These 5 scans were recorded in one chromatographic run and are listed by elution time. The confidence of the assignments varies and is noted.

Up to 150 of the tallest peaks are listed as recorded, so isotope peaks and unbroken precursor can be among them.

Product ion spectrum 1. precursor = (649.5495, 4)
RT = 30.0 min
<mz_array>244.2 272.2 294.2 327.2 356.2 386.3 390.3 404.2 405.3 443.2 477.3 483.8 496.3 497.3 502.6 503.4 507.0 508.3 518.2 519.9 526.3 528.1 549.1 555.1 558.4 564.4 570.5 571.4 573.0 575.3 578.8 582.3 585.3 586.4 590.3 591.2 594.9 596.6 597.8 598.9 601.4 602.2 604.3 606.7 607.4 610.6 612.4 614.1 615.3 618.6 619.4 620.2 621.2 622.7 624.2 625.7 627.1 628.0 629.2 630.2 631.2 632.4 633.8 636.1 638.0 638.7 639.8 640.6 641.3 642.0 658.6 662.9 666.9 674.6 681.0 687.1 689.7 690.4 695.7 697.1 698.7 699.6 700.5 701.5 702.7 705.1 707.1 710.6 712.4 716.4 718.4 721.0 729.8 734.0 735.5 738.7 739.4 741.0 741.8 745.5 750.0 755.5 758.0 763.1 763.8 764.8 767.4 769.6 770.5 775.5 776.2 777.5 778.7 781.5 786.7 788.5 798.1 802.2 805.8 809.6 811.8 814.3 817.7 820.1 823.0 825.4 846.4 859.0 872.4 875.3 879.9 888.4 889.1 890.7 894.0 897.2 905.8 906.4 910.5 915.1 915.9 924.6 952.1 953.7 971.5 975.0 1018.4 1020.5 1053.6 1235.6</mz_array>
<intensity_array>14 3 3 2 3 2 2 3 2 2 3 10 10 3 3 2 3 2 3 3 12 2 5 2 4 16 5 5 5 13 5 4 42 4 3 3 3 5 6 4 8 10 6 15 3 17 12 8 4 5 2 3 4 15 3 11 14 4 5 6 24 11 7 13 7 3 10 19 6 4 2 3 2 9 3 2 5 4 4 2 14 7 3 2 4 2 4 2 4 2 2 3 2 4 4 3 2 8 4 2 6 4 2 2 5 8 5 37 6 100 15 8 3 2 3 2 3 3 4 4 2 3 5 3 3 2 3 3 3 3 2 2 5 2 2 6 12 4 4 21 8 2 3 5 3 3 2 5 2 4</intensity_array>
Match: (cam)-DVTEHKPSASNHSQDQSDNLSNK
Conf.: long shot, 35%
Runners-up: DVTEHK(cam)PSASNHSQDQSDNLSNK (long shot, 20%); D(cam)VTEHKPSASNHSQDQSDNLSNK (long shot, 5%); DVTEH(cam)KPSASNHSQDQSDNLSNK (long shot, 5%)
Too few site-determining ions to place the modification firmly.
Observed mass: 2594.169 Da
Fragment assignments (best match): y_5 575.3 | y_9 1020.5 | y_11 1235.6 | y_13^3 496.3 | y_17^2 915.1 | y_17^3 610.6 | y_19^3 698.7 | y_21^3 775.5 | b_2 272.2 | b_6 767.4 | b_11^2 612.4 | b_14^3 526.3 | b_15^3 564.4 | b_17^3 636.1 | b_18^3 674.6 | y_21-H2O^3 769.6 | a_2 or y_2-NH3 244.2

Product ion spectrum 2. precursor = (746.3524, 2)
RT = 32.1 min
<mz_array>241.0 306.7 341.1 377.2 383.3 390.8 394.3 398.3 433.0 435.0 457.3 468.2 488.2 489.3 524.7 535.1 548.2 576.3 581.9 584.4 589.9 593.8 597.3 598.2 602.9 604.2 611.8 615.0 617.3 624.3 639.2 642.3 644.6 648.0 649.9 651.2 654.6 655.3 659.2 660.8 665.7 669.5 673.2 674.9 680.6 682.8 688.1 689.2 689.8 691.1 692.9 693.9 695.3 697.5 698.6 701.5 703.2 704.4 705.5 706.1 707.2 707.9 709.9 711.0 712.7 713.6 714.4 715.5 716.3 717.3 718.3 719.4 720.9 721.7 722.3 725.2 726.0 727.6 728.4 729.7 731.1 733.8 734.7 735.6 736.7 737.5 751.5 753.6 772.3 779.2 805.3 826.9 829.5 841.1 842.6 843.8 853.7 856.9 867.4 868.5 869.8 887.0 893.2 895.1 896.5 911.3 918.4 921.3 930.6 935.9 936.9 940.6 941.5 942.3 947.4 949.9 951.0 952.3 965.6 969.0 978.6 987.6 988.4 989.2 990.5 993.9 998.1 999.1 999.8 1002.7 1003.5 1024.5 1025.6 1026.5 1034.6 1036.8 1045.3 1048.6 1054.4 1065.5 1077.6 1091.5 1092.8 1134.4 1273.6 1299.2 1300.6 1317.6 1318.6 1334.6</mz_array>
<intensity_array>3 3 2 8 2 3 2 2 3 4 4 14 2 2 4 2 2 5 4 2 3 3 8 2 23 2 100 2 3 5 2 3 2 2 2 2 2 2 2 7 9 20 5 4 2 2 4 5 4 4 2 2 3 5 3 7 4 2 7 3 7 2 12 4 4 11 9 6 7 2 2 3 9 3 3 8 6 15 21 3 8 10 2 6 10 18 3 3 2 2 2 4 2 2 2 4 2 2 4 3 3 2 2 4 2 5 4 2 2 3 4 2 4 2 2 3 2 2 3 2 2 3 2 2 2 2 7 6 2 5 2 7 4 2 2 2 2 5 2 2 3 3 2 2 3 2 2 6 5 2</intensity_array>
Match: PGDAGPEDREVGHR
Conf.: near certain, 99%
Chemical formula: C60H94N22O23 | Explained intensity: 30% | Observed mass: 1490.690 Da | Termini: one end was not made by the enzyme
Fragment assignments: y_4 468.2 | y_5 597.3 | y_11^2 611.8 | y_12^2 669.5 | b_4 341.1 | b_7 624.3 | b_10 1024.5 | b_13 1317.6 | y_11-H2O^2 602.9 | b_13-NH3 1300.6 | prec-H2O^2 737.5 | y_5 iso1 598.2 | b_10 iso1 1025.6 | b_13 iso1 1318.6

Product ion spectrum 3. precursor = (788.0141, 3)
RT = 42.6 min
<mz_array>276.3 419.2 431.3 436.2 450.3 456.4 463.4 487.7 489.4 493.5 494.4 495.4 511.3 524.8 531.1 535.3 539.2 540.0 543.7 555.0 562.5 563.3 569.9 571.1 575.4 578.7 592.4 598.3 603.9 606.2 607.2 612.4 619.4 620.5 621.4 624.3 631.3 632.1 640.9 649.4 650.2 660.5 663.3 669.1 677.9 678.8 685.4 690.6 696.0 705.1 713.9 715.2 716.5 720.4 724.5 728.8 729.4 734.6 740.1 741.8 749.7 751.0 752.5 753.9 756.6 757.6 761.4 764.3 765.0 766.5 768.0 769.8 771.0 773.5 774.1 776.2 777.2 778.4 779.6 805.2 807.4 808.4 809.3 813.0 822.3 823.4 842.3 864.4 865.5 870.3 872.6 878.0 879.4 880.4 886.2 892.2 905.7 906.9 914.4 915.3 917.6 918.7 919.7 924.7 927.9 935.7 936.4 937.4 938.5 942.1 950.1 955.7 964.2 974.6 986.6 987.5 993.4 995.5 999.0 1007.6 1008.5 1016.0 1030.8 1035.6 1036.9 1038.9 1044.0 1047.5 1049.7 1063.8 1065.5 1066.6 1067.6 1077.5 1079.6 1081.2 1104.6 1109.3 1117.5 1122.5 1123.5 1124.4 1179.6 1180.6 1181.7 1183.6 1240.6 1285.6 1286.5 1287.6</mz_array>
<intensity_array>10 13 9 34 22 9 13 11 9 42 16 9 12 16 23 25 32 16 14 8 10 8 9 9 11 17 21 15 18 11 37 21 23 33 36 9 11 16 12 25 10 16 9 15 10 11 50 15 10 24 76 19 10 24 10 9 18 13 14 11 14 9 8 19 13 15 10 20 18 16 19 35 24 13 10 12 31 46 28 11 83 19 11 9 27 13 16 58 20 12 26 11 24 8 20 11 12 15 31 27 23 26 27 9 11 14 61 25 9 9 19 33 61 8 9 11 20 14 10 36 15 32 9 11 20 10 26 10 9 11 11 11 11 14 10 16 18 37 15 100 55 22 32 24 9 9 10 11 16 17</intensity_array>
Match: (cam)-KYRNPSNC(cam)YGEESNAVC(cam)EK
Conf.: long shot, 30%
Runners-up: K(cam)YRNPSNC(cam)YGEESNAVC(cam)EK (long shot, 15%)
Too few site-determining ions to place the modification firmly.
Observed mass: 2361.020 Da
Fragment assignments (best match): y_2 276.3 | y_3 436.2 | y_4 535.3 | y_5 606.2 | y_6 720.4 | y_7 807.4 | y_8 936.4 | y_9 1065.5 | y_10 1122.5 | y_11 1285.6 | y_15^2 872.6 | y_17^2 1007.6 | b_4 619.4 | b_5 716.5 | b_7 917.6 | b_8 1077.5 | b_8^2 539.2 | b_9 1240.6 | b_9^2 620.5 | b_10^2 649.4 | b_11^2 713.9 | b_12^2 778.4 | b_15^2 914.4 | b_16^2 964.2 | b_17^2 1044.0 | y_7 iso1 808.4 | y_8 iso1 937.4 | y_10 iso1 1123.5

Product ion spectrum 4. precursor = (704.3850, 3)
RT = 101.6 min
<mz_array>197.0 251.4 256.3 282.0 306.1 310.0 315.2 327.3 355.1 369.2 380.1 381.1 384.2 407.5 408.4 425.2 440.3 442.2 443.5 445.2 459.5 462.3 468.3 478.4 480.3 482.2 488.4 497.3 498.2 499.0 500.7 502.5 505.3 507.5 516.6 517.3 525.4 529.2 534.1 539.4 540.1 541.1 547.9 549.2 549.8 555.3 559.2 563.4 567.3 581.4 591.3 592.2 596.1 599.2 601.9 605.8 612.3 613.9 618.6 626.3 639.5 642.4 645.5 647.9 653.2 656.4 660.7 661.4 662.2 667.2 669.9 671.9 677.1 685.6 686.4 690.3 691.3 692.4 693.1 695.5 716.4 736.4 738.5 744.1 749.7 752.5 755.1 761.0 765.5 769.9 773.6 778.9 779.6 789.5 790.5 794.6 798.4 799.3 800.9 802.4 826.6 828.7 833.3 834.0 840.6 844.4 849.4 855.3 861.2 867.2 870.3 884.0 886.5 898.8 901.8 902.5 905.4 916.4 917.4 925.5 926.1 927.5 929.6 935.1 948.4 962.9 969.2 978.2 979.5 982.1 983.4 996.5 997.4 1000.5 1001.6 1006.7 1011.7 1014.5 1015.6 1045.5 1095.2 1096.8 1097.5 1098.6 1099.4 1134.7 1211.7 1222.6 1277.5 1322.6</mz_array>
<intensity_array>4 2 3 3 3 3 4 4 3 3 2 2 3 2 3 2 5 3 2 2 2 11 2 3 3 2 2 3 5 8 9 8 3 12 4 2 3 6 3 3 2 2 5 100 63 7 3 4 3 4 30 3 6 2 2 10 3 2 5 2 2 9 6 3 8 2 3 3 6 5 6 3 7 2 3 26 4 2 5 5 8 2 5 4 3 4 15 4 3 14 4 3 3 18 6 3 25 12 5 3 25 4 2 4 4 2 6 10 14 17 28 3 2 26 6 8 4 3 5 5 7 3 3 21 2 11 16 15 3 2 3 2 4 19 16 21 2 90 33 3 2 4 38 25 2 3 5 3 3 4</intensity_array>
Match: unknown
Observed mass: 2110.133 Da

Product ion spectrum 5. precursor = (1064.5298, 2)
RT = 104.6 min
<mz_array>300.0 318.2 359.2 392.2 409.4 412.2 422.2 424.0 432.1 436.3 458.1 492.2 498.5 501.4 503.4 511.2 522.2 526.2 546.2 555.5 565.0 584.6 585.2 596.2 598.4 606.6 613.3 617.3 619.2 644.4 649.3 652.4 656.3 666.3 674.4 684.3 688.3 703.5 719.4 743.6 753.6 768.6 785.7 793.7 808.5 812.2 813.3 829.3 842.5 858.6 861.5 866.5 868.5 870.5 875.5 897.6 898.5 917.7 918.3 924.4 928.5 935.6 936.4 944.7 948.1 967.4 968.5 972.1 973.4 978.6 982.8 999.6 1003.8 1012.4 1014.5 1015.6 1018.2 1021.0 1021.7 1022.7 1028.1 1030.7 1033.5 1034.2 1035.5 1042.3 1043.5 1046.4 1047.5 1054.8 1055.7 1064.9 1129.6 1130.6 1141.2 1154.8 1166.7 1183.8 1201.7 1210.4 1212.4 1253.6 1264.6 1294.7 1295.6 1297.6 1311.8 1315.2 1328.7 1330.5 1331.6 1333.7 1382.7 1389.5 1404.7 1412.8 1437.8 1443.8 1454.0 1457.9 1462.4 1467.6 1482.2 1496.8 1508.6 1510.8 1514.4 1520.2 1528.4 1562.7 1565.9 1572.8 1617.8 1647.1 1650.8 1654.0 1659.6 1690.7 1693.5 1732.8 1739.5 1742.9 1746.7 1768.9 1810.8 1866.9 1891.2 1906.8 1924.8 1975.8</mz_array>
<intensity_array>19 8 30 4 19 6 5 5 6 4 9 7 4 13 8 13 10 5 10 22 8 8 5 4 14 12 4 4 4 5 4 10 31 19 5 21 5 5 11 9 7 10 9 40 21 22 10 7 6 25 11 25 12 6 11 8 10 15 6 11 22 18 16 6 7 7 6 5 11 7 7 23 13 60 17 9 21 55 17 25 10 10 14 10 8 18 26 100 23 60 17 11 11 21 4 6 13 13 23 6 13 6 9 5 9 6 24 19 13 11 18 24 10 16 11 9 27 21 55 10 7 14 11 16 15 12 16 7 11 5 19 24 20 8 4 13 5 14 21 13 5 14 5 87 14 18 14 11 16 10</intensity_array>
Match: LQTMAEAAQQELEEPVPSR as its M+1 isotope
Conf.: near certain, 99%
Chemical formula: C89H147N25O33S | Explained intensity: 22% | Observed mass: 2127.045 Da (M+1 peak)
Fragment assignments: y_3 359.2 | y_5 555.5 | y_6 684.3 | y_10 1183.8 | y_11 1311.8 | y_12 1382.7 | y_13 1454.0 | y_15 1654.0 | b_6 674.4 | b_9 944.7 | b_11 1201.7 | b_13 1443.8 | b_14 1572.8 | b_16 1768.9 | y_10-NH3 1166.7 | y_11-NH3 1294.7 | y_14-NH3 1565.9 | y_11^2 or b_6-H2O 656.3 | prec-H2O^2 1054.8

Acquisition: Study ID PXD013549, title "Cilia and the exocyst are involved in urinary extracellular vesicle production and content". Taxon: Canis lupus familiaris. Enzymatic digestion was performed using trypsin. Measured on LTQ Orbitrap Elite. Fragments were measured at unit resolution, so match them within 0.5 m/z.